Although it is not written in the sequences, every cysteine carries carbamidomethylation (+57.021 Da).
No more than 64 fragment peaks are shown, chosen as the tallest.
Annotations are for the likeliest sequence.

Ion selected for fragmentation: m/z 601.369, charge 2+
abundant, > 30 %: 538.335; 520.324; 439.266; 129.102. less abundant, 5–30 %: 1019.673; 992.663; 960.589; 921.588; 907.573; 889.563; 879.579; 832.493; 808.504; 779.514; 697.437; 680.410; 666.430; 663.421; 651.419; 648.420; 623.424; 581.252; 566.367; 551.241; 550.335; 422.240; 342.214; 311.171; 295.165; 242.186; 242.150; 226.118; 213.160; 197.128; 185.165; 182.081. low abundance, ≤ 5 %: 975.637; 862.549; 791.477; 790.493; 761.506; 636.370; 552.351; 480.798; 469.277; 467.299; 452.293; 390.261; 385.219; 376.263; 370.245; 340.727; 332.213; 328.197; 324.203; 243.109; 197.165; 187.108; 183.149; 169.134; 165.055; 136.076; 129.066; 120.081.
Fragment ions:
  182.081 y1+
  295.165 y2+
  636.370 y5+
  832.493 y7+
  960.589 y8+
  480.798 y8++
  129.066 b2+
  242.150 b3+
  370.245 b4+
  467.299 b5+
  566.367 b6+
  680.410 b7+
  808.504 b8+
  907.573 b9+
  790.493 b8-H2O+
  791.477 b8-NH3+
  889.563 b9-H2O+
  879.579 a9+
  311.171 internal-PVN
  342.214 internal-VNK
  439.266 internal-KPVN
  538.335 internal-PVNKV
  651.419 internal-PVNKVL
  136.076 imm(Y)
Assignment: GAIKPVNKVLY, 99%
Elemental formula: C57H96N14O14
Calculated monoisotopic mass: 1200.7230 Da
Matched intensity: 49%
Backbone bonds with an ion: 9 of 10
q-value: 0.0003
Taxon: Caenorhabditis elegans
Measured neutral mass: 1200.723 Da
Residues whose order the peaks leave open: G1-A2

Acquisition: The analysed material came from Caenorhabditis elegans. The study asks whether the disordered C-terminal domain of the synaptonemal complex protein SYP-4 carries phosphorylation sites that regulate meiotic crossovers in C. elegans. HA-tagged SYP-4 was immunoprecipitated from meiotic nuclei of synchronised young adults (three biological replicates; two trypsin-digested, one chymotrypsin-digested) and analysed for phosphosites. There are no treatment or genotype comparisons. Experimental condition: strain: syp-4::ha(ie29); gfp::cosa-1(meIs8); genotype: HA-tagged SYP-4, GFP-tagged COSA-1; material: meiotic nuclei from germline; time: young adult (48 hours after L1); medium: peptone-enriched nematode growth medium with E. coli OP50; treatment: bait: anti-HA antibody (SYP-4::HA); extract: anti-HA immunoprecipitation, in-gel digestion. Protease used: chymotrypsin.